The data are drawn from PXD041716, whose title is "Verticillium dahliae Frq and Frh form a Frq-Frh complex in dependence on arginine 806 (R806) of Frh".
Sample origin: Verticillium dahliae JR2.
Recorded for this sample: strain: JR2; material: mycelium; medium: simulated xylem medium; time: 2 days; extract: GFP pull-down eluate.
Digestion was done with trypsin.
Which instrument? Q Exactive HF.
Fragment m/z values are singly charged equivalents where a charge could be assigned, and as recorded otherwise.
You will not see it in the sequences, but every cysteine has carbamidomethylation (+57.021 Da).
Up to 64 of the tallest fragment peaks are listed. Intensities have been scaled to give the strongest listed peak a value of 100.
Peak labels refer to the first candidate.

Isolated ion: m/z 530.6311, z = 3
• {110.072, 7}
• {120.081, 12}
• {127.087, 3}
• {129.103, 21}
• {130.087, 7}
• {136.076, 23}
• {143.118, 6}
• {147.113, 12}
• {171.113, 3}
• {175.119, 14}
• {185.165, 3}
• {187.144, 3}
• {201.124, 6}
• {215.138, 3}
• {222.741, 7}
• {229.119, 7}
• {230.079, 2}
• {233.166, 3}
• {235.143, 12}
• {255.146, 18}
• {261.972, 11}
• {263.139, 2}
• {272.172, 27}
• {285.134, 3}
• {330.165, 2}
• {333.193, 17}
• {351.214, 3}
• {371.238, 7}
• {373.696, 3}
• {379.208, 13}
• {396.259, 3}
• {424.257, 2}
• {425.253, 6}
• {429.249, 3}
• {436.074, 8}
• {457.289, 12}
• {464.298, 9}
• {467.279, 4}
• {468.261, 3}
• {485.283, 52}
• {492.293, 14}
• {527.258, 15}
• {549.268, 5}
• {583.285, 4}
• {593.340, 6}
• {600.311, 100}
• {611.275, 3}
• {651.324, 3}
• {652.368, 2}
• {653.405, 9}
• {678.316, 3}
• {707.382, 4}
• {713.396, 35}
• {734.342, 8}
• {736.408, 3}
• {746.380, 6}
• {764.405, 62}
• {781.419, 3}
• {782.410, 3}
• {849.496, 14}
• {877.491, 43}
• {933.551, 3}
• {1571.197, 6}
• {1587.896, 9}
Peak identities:
175.119: y1 +R
272.172: y2 +P
371.238: y3 +V
485.283: y4 +N
600.311: y5 +D
713.396: y6 +I
171.113: b2 +GL
379.208: b4 +AH
492.293: b5 +I
593.340: b6 +T
707.382: b8 +GG
764.405: b9 +G
877.491: b10 +L
255.146: y2-NH3
468.261: y4-NH3
583.285: y5-NH3
373.696: b9-H2O^2
143.118: a2
351.214: a4
464.298: a5
736.408: a9
849.496: a10
187.144: internal IT-CO
201.124: internal ID-CO
215.138: internal IT
229.119: internal ID
230.079: internal DN
110.072: imm. H
Shortlist:
  GLAHITGGGLIDNVPR [0.99]
Monoisotopic mass: 1588.8685 Da
Mass error: +1.8 ppm
Explained intensity: 65%
Bonds covered: 12 of 15
Organism: Verticillium dahliae
Residues whose order the peaks leave open: G1-L2, A3-H4